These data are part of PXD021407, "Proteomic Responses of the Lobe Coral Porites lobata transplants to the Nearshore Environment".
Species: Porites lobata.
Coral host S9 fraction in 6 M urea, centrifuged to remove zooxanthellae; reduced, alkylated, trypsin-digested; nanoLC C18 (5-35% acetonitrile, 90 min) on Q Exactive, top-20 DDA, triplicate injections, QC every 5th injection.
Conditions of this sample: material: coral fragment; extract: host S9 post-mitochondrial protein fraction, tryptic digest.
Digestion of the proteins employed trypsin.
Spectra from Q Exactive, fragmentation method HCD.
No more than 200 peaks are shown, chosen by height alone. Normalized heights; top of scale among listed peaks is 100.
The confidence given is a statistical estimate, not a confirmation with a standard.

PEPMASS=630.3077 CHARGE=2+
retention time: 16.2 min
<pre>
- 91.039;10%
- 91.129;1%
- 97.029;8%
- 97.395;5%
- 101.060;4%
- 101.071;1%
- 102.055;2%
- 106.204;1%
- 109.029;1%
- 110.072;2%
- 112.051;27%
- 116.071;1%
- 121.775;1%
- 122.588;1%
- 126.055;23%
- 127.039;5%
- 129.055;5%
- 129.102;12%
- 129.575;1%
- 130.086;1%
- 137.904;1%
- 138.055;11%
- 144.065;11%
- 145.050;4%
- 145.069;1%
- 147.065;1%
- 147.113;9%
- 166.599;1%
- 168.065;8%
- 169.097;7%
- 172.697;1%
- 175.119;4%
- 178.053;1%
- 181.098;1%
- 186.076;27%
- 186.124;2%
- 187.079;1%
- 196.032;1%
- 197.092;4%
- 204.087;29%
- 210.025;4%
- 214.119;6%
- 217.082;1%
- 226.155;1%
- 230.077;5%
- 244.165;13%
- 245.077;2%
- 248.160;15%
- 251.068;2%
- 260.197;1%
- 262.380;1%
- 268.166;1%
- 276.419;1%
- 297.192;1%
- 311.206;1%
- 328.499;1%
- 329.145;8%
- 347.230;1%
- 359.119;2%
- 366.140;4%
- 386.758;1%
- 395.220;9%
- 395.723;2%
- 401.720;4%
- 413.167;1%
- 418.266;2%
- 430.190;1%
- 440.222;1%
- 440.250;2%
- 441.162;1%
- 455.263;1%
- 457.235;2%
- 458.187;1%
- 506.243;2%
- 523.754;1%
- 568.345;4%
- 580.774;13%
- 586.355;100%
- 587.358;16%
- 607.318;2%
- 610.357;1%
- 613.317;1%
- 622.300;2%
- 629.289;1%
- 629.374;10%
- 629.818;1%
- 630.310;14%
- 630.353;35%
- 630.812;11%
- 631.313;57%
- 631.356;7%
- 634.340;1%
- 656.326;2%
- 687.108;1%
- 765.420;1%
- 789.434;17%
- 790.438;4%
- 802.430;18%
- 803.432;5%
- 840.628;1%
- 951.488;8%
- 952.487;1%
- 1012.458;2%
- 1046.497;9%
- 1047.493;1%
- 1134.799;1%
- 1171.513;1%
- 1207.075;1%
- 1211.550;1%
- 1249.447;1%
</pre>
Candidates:
1. VNDEPAKEETK (confidence 0.99)
Mods: none
Calculated mass: 1258.6041 Da
Precursor error: -2.6 ppm
Share of listed intensity explained: 21%
Bond coverage: 8 of 10
Protein match: PDZ domain-containing protein (PLOB_00004219, A0ABN8QE45)
Protein positions: 862-872
Protein's organism: Porites lobata
Residues the ladder does not order: P5-A6
Peak labels: 102.055 imm. E, 129.102 y1-H2O, 130.086 y1-NH3, 147.113 y1, 186.124 a2, 197.092 b2-NH3, 214.119 b2, 248.160 y2, 329.145 b3, 401.720 y7++, 430.190 a4, 441.162 b4-NH3, 457.235 y8-H2O++, 458.187 b4, 506.243 y4, 523.754 y9++, 580.774 y10++, 630.310 precursor++, 630.812 precursor++ M+1, 634.340 y5, 802.430 y7, 803.432 y7 M+1, 1012.458 b9, 1046.497 y9, 1047.493 y9 M+1